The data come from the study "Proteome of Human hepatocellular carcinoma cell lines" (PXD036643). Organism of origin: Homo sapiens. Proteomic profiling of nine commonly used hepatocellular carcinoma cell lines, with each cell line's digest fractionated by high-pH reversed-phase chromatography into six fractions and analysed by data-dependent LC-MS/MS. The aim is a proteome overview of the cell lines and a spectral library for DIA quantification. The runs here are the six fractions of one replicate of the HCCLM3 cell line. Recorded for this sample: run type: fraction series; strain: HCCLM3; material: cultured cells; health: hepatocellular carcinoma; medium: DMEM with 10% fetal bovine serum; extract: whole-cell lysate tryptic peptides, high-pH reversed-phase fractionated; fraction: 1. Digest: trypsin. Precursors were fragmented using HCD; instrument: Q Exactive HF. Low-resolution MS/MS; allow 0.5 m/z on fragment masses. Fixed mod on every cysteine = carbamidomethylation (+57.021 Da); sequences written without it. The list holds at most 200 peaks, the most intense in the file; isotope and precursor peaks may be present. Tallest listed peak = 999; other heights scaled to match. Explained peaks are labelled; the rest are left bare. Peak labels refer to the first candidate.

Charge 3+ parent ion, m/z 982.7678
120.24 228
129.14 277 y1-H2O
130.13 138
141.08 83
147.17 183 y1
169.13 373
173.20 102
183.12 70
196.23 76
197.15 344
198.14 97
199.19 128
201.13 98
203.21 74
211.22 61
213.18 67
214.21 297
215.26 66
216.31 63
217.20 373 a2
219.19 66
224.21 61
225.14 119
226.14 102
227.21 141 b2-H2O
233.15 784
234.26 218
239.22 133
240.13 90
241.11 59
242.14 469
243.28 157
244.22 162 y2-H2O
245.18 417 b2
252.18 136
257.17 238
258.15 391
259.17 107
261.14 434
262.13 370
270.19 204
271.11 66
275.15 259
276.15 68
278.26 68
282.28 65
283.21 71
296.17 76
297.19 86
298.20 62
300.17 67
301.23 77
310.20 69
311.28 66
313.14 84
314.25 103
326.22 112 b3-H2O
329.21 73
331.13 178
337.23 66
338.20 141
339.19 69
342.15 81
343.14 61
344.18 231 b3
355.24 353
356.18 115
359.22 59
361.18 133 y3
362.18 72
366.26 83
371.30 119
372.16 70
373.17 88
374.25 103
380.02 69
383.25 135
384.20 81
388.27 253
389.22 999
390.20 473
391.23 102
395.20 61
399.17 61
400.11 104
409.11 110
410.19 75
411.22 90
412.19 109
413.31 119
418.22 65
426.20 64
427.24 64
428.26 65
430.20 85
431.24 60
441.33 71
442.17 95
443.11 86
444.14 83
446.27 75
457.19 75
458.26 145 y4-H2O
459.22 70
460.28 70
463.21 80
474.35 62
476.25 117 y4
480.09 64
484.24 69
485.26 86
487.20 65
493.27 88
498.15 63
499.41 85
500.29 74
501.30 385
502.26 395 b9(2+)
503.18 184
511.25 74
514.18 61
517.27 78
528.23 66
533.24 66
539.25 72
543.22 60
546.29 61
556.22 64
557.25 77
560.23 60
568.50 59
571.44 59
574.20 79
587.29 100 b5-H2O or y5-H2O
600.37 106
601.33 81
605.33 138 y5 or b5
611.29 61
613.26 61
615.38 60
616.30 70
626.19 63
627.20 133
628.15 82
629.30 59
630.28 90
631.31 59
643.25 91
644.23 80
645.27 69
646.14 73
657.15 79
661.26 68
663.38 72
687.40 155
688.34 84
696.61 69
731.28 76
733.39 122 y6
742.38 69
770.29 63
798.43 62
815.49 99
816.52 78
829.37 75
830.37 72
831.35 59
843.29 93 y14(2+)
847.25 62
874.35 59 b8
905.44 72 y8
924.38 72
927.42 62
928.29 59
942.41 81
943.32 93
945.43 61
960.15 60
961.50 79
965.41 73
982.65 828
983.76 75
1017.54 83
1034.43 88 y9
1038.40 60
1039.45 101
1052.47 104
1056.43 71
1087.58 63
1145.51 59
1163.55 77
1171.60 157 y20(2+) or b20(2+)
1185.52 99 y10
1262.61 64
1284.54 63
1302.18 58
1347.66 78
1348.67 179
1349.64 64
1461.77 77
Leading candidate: FPVFNPATEEELCQVEEGDKEDVDK, carrying a sodium ion in place of a proton (+21.982 Da) at an undetermined site (90%)
Source protein: Aldehyde dehydrogenase 1A1 (ALDH1A1, P00352)
Location: 38-62
Protein's organism: Homo sapiens
Neutral mass: 2945.282 Da